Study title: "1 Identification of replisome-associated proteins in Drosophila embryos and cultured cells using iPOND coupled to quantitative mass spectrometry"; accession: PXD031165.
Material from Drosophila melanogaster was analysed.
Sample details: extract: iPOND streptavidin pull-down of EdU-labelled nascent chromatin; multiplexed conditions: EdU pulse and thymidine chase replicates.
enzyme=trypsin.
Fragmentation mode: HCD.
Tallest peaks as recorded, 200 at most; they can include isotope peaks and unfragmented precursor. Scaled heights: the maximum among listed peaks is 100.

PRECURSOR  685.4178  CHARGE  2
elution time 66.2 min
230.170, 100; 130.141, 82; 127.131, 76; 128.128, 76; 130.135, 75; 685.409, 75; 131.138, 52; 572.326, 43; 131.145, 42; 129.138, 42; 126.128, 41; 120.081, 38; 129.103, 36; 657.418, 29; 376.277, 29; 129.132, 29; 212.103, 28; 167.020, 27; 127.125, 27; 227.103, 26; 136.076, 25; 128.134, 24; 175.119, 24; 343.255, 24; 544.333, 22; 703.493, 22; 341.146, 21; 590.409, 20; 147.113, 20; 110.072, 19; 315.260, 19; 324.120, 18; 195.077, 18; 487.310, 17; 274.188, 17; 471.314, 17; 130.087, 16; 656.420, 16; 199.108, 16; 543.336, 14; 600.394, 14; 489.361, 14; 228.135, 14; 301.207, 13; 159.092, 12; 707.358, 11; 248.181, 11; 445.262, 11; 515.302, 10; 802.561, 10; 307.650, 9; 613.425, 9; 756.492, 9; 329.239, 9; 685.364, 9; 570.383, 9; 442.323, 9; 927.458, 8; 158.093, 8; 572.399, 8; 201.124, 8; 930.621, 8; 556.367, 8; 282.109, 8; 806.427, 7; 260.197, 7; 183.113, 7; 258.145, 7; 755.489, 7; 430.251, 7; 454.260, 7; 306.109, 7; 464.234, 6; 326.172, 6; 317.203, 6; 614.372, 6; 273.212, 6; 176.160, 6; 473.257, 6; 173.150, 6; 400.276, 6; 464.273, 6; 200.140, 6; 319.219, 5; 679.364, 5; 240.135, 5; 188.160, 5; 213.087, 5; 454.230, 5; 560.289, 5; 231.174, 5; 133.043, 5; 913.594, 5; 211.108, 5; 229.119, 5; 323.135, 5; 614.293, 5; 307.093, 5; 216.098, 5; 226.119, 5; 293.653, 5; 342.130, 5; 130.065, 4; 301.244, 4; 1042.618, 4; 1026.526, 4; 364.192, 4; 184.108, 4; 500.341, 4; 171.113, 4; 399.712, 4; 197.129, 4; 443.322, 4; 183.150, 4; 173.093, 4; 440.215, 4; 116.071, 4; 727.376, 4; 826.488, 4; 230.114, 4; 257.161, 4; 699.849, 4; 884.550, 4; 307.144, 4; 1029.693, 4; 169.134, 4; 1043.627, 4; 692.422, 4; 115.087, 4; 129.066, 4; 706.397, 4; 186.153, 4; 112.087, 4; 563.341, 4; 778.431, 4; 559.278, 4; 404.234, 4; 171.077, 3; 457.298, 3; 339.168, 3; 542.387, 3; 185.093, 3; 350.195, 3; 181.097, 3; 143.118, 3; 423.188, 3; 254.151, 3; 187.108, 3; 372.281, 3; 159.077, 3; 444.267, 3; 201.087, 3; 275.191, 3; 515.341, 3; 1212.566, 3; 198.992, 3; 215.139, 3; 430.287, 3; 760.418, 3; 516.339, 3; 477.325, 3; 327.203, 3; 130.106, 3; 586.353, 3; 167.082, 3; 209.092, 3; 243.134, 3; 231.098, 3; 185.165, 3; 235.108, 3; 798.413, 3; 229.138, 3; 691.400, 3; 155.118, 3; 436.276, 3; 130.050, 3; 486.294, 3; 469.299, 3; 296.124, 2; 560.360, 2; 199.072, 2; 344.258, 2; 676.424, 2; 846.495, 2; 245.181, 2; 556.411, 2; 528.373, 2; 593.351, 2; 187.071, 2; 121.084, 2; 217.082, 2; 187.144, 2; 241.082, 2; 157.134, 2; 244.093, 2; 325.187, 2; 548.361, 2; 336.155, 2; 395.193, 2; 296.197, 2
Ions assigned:
- y1, 376.277
- y2, 489.361
- y3, 590.409
- y4, 703.493
- y5, 802.561
- y6, 930.621
- y7, 1029.693
- b2, 212.103
- b3, 341.146
- b4, 440.215
- y3-H2O, 572.399
- y6-NH3, 913.594
- y6-NH3++, 457.298
- b2-NH3, 195.077
- b3-H2O, 323.135
- b3-NH3, 324.120
- b4-NH3, 423.188
- a2, 184.108
- whole tag, 230.170
- tag reporter, 126.128
- tag reporter, 127.125
- tag reporter, 127.131
- tag reporter, 128.128
- tag reporter, 128.134
- tag reporter, 129.132
- tag reporter, 129.138
- tag reporter, 130.135
- tag reporter, 130.141
- tag reporter, 131.138
- tag reporter, 131.145
- whole tag 13C, 231.174
Peptide call: NPEVQVLTLK[+229.1629]
Est. probability: 0.99
Chemical formula: C59[13C]4H109N14[15N]O18
Error: +2.3 ppm
Backbone bonds with an ion: 8 of 9
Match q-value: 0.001
Species: Drosophila melanogaster
Stretches of unproven order: N1-P2